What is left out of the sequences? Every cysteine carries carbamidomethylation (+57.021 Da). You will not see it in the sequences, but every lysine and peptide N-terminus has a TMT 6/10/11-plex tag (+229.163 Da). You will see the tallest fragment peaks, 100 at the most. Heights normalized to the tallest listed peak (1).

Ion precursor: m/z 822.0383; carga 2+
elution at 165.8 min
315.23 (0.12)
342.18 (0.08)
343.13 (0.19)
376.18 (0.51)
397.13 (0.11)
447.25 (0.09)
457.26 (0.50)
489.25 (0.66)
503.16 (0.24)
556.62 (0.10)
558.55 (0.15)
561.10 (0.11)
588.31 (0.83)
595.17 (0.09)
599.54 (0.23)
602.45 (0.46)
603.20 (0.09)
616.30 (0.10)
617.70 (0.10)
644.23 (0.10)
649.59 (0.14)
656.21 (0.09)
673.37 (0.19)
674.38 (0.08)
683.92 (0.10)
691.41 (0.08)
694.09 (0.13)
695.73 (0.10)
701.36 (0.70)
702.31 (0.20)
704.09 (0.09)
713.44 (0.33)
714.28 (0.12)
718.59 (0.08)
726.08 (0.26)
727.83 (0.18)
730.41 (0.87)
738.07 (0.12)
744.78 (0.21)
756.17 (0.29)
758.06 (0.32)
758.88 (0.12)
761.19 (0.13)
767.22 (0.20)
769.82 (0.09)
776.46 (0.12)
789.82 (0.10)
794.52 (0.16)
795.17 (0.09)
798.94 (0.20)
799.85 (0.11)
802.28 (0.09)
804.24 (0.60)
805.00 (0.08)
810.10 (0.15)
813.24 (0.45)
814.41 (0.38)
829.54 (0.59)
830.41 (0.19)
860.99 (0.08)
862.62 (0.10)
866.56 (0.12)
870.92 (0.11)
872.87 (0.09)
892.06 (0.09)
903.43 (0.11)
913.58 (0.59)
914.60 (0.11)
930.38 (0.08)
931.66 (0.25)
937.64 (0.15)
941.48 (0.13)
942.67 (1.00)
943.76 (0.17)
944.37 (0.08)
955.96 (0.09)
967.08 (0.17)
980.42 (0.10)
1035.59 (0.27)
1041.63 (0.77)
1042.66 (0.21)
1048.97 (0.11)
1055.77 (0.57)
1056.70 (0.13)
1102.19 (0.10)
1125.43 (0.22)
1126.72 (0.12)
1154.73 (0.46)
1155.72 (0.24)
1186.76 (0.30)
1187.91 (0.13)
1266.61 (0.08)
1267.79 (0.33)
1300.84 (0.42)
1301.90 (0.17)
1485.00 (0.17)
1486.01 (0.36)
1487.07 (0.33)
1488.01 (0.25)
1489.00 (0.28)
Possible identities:
1. LNMILVQILK (0.99)
Elemental formula: C71[13C]8H141N15[15N]2O17S; Precursor mass error: -0.0 ppm; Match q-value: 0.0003; Source protein: Exportin-1 (XPO1, O14980); Residues: 130-139; Measured neutral mass: 1642.062 Da; Stretches of unproven order: none
Fragment annotation: y6+ = 942.67, y4+ = 730.41, b3+ = 588.31, b7+ = 1041.63, b4+ = 701.36, y2+ = 489.25, b6+ = 913.58, y5+ = 829.54, y7+ = 1055.77, y1+ = 376.18, b2+ = 457.26, y3+ = 602.45, b8+ = 1154.73, parent-H2O++ = 813.24, y9+ = 1300.84, b9+ = 1267.79, y4-NH3+ = 713.44, y8+ = 1186.76, b8+ isotope = 1155.72, b7+ isotope = 1042.66, b4+ isotope = 702.31, b1+ = 343.13, y5+ isotope = 830.41, a4+ = 673.37, y6+ isotope = 943.76, y9+ isotope = 1301.90, y7+ isotope = 1056.70, y8+ isotope = 1187.91, a8+ = 1126.72, y4-NH3+ isotope = 714.28, a1+ = 315.23, b6+ isotope = 914.60

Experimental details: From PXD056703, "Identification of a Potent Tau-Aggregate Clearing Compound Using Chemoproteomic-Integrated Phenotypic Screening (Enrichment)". Sample: Homo sapiens. Sample conditions: strain: SH-SY5Y; material: cell lysate; extract: streptavidin enrichment of probe-labelled proteins. Digestion was done with trypsin. The mass spectrometer used was Orbitrap Fusion Lumos, with CID as the fragmentation method. Low-resolution MS/MS; allow 0.5 m/z on fragment masses.